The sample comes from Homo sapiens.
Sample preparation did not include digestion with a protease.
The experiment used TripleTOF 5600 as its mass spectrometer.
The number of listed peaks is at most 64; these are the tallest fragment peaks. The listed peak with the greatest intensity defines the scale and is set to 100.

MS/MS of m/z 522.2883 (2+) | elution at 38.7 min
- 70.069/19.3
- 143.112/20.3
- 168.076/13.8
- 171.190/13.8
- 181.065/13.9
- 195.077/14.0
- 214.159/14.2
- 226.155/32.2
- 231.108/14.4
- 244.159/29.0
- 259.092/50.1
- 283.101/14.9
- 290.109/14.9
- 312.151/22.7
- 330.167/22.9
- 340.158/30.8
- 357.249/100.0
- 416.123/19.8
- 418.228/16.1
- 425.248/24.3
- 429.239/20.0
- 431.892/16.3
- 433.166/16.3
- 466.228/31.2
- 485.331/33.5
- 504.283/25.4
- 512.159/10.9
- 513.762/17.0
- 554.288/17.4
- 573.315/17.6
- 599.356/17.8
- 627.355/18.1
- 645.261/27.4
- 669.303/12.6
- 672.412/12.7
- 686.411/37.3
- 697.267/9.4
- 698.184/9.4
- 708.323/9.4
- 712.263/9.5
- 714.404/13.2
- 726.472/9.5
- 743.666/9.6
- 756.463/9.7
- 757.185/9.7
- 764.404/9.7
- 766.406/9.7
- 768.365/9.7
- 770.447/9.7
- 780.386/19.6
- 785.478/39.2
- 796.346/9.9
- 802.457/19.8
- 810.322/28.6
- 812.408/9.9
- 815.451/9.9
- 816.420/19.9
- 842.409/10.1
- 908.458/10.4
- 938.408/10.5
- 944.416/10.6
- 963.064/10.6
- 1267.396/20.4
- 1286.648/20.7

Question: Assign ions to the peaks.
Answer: b2 259.092, a3 330.167, y3 357.249, precursor-17(2+) 513.762, b5-18 554.288, y5 573.315, b6-18 669.303, y6 686.411, y7 785.478

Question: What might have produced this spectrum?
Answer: EEVLTDPKI (confident)

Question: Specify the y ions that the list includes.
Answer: y3, y5, y6 and y7.

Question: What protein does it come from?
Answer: Neurofibromin (NF1, P21359), residues 2607 to 2615.

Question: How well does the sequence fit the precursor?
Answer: m/z (calc) = 522.2846; error = +7.1 ppm.

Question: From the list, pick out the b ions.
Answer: b2.